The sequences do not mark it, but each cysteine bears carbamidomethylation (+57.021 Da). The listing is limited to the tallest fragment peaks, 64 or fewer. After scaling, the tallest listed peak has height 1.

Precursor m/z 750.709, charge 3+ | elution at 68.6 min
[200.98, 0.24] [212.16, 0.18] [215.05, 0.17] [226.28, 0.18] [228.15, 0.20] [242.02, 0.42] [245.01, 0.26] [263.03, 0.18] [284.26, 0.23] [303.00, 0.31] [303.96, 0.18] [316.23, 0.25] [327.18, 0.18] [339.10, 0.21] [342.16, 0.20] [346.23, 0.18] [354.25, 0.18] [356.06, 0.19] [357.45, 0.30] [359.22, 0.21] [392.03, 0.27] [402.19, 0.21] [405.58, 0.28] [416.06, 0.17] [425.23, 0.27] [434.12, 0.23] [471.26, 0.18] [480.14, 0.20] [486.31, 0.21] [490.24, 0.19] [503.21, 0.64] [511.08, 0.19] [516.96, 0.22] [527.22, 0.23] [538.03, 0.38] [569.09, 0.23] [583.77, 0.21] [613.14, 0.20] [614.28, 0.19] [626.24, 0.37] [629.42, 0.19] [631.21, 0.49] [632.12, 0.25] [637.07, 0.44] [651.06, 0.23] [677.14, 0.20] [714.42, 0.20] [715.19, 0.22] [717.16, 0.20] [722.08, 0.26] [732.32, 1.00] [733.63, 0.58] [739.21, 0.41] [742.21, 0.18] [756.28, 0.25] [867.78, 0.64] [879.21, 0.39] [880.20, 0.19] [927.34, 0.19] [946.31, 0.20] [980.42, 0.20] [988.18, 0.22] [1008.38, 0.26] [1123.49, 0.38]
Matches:
#1 IQN[+0.9840]GDPIAGLFDEFTQTVQR | 85%
Modifications: deamidation on N3 | Formula: C99H152N26O34 | Calculated monoisotopic mass: 2249.0964 Da | Cleavages seen: 12 of 19 | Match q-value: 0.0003 | Source protein: Probable spore germination lipoprotein YhcN (yhcN, P54598) | Position in protein: 164-183 | Measured neutral mass: 2249.105 Da
Fragment annotation:
- y2, 303.00
- y3, 402.19
- y4, 503.21
- y5, 631.21
- y5 2+, 316.23
- y6, 732.32
- y7, 879.21
- y8, 1008.38
- y9, 1123.49
- y13 2+, 756.28
- b2, 242.02
- b6, 626.24
- b7, 739.21
- b10, 980.42
- y6-NH3, 715.19
- b3-H2O, 339.10
- b5-H2O, 511.08
- y5 isotope, 632.12
- y7 isotope, 880.20

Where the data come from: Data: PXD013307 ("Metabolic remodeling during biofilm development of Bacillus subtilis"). Material from Bacillus subtilis subsp. subtilis NCIB 3610 = ATCC 6051 = DSM 10 was analysed. Recorded for this sample: strain: NCIB 3610; material: pellicle biofilm cells; time: 28 h. The digest was prepared with trypsin. Note that fragmentation was by HCD. The fragment scans are low resolution (about ±0.5 m/z).